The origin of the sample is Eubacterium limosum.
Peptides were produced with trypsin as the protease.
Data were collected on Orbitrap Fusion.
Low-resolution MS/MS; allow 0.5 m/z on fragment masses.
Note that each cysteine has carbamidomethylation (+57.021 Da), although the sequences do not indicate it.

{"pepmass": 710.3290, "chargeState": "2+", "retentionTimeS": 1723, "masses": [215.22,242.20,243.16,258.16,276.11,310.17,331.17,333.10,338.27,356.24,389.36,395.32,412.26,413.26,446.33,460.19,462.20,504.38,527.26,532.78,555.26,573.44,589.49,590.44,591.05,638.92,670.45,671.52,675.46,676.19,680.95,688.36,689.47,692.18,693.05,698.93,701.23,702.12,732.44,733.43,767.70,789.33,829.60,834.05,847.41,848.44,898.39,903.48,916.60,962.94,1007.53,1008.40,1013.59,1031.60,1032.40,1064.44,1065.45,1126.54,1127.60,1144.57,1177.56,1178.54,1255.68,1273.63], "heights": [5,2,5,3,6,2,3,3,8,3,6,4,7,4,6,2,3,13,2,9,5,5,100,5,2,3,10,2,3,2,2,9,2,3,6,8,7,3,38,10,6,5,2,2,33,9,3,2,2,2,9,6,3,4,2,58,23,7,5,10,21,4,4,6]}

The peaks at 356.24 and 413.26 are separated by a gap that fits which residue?
The peaks are 57.02 apart, matching glycine (G) with residue mass 57.02.

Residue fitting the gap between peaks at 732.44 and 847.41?
Gap of 114.97 observed, consistent with residue mass 115.03 for aspartate (D).

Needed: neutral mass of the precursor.
That works out to 1418.643 Da: (m/z − 1.00728) × 2.

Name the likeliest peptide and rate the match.
EIIGCDPMDIEK (very high, 99%)

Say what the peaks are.
215.22 a2, 243.16 b2, 258.16 y2-H2O, 276.11 y2, 338.27 b3-H2O, 356.24 b3, 389.36 y3, 395.32 b4-H2O, 413.26 b4, 504.38 y4 or y8++, 532.78 y9++, 555.26 b5-H2O, 573.44 b5, 589.49 y10++, 670.45 b6-H2O, 671.52 b6-H2O 13C, 688.36 b6, 689.47 b6 13C, 732.44 y6, 733.43 y6 13C, 847.41 y7, 848.44 y7 13C, 898.39 b8-H2O, 1007.53 y8, 1008.40 y8 13C, 1013.59 b9-H2O, 1031.60 b9, 1032.40 b9 13C, 1064.44 y9, 1065.45 y9 13C, 1126.54 b10-H2O, 1127.60 b10-H2O 13C, 1144.57 b10, 1177.56 y10, 1178.54 y10 13C, 1255.68 b11-H2O